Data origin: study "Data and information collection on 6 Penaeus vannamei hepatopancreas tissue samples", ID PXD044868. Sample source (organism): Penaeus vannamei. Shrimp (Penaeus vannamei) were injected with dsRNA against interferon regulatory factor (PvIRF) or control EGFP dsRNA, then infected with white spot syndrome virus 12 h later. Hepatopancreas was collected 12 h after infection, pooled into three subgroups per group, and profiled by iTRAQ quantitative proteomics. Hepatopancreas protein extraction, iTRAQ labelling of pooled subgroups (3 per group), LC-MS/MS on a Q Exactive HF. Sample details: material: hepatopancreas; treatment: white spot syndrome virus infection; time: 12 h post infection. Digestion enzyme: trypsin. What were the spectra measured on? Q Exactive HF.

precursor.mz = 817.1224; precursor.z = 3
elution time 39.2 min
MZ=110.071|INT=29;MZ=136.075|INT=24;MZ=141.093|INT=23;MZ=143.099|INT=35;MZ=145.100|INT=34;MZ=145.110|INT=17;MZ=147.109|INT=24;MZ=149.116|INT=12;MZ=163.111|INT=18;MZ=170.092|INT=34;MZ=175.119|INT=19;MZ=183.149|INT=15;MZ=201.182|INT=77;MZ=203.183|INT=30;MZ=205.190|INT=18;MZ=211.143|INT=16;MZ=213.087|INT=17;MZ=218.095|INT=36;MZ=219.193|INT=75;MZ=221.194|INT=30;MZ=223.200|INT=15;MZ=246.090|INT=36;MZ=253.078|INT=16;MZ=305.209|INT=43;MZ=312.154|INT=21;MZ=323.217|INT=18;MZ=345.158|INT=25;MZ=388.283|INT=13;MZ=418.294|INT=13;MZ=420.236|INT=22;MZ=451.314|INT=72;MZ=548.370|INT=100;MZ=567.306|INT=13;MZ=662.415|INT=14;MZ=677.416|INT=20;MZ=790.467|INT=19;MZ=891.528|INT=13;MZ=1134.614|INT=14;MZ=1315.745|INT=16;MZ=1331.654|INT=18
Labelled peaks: 451.314 = y1 | 548.370 = y2 | 662.415 = y3 | 790.467 = y4 | 891.528 = y5 | 1315.745 = y9 | 246.090 = b2 | 345.158 = b3 | 1134.614 = b7 | 218.095 = a2 | 312.154 = internal PDV
Sequence: NMVDELK[iTRAQ8plex]PDVITQNPK[iTRAQ8plex]
Estimated probability: 99%
Modified residues: an iTRAQ 8-plex tag on K7 and an iTRAQ 8-plex tag on K16
Precursor error: -2.2 ppm
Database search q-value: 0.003
Measured neutral mass: 2448.345 Da
Order not shown by the fragments: N1-M2, D4-K7, P8-I11